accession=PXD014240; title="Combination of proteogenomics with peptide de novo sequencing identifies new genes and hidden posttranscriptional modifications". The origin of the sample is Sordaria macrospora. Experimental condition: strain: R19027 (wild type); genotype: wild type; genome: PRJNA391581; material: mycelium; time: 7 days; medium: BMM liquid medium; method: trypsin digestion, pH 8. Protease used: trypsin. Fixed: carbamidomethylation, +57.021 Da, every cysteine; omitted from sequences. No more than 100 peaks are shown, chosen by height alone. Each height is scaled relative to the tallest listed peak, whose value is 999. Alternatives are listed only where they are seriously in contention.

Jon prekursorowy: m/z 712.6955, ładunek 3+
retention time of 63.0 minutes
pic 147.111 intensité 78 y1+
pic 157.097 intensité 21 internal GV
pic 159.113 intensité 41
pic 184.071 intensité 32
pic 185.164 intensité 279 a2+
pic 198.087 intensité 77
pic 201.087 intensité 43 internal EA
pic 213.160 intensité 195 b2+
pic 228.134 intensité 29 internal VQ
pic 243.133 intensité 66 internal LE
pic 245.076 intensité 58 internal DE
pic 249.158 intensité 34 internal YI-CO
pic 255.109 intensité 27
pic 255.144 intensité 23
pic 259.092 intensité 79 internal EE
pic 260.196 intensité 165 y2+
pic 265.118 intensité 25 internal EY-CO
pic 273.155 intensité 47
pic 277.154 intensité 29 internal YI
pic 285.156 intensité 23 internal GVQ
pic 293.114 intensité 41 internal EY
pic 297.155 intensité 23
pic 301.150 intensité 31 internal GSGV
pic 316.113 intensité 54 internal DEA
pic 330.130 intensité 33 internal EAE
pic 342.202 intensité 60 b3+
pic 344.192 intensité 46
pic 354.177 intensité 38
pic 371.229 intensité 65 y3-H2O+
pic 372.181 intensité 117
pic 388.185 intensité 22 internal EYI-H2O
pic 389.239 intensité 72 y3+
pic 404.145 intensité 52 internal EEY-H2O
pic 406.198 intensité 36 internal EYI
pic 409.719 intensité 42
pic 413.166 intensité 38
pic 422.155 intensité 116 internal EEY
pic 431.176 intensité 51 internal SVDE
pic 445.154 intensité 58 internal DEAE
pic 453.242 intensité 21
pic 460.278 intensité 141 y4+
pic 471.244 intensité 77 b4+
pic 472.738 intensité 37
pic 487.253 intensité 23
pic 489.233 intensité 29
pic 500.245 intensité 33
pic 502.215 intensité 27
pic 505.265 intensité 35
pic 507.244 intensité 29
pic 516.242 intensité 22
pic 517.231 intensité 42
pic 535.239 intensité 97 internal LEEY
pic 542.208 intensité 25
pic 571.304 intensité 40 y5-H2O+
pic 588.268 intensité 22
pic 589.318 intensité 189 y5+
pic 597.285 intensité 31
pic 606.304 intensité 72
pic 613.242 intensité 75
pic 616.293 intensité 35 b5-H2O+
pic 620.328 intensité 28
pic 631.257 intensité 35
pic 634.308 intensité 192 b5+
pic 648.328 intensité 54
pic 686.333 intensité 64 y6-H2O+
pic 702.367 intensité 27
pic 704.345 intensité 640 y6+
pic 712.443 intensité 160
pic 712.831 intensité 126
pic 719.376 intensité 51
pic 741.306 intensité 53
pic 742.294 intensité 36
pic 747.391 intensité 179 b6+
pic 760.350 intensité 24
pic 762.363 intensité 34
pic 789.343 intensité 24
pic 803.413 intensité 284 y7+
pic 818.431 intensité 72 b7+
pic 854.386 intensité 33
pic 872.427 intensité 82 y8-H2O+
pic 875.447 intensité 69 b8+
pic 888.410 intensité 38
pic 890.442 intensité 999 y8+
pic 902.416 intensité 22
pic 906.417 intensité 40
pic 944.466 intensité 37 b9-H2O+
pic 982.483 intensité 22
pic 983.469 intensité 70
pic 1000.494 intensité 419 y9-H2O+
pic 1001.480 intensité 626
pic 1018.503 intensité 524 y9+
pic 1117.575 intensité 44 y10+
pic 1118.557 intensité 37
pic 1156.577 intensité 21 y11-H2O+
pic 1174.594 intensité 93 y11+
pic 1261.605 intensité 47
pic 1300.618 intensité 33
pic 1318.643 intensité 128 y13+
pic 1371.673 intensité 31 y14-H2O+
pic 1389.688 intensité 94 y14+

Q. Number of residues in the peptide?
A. Residue count: 20.

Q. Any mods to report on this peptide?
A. Negative.

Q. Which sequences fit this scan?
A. {"VLEEYIAGSGVQSVDEAELK": "99%"}

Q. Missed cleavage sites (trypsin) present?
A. No site was missed.

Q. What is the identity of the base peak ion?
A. Ion: y8+. m/z: 890.442. Corresponds to the last 8 residues (SVDEAELK), charge 1+.

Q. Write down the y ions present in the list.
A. y1, y2, y3, y4, y5, y6, y7, y8, y9, y10, y11, y13 and y14.

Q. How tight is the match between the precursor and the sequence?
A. Taking 712.6951 as the calculated m/z, the error equals +0.6 ppm.